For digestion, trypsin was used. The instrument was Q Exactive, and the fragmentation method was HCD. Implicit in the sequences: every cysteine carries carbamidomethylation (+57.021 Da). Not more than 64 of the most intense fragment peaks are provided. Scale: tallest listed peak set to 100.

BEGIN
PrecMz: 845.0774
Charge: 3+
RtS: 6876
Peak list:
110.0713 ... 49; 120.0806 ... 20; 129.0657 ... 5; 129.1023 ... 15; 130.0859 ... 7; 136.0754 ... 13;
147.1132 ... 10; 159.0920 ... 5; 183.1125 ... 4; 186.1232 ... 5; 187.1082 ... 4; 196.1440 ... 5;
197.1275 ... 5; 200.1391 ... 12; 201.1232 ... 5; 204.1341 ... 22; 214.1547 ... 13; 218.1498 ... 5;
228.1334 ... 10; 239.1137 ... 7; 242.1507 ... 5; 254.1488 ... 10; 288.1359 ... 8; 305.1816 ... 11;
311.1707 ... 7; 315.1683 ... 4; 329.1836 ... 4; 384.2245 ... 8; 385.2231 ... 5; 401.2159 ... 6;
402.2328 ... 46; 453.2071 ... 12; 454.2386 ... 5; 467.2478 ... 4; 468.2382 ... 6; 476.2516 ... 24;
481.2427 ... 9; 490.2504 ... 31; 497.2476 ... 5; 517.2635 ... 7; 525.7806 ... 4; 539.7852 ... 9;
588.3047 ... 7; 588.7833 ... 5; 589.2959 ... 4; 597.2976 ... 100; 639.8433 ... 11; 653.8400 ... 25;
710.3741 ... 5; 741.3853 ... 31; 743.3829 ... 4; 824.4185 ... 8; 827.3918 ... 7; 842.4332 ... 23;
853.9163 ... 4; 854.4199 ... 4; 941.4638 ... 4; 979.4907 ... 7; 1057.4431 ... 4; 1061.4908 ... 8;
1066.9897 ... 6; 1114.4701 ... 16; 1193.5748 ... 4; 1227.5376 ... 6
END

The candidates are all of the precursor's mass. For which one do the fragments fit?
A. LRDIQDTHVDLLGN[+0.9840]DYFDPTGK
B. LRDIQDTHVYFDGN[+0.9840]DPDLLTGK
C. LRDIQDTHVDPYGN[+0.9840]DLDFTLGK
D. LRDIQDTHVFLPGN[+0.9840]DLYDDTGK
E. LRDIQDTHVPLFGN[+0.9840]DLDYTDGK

LRDIQDTHVDLLGN[+0.9840]DYFDPTGK, listed as A. Count of matched b and y ions: 20 for A, 9 for B, 10 for C, 9 for D and 9 for E.

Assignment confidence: 95%
Fragment assignments: immonium H (110.0713) | immonium F (120.0806) | y1-H2O (129.1023) | y1-NH3 (130.0859) | immonium Y (136.0754) | y1 (147.1132) | y2-H2O (186.1232) | y2-NH3 (187.1082) | y2 (204.1341) | internal IQ-CO (214.1547) | internal TH (239.1137) | internal IQ (242.1507) | y3 (305.1816) | y4-H2O (384.2245) | b3 (385.2231) | y4 (402.2328) | internal DTHV (453.2071) | b8-H2O++ (481.2427) | b8++ (490.2504) | y5 (517.2635) | b9++ (539.7852) | b10-NH3++ (588.7833) | b10++ (597.2976) | b11++ (653.8400) | b12++ (710.3741) | b6 (741.3853) | b7-H2O (824.4185) | y7 (827.3918) | b7 (842.4332) | b15++ (853.9163) | b15++ M+1 (854.4199) | b8 (979.4907) | y9 (1057.4431) | y10 (1114.4701) | b10 (1193.5748) | y11 (1227.5376)